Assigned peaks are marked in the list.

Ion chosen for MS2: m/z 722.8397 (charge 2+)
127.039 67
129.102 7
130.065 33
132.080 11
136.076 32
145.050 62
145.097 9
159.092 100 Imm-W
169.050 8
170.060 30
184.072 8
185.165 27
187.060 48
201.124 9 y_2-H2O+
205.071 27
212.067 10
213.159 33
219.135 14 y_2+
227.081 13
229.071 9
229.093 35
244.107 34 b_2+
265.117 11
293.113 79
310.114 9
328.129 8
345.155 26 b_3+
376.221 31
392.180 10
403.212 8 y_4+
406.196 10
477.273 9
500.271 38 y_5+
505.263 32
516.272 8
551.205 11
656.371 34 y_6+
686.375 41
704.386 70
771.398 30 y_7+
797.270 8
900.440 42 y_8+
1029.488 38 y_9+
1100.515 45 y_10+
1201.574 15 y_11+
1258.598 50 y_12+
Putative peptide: WGTAEEDRPPSLS (0.99)
Modifications: none; Precursor error: +1.3 ppm; Matched intensity: 38%; Backbone bonds with an ion: 10 of 12; Neutral mass: 1443.665 Da; Stretches of unproven order: P10-S11, L12-S13

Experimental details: Sample conditions: material: resting conidia. Protein digestion was performed with trypsin. MS used: Q Exactive.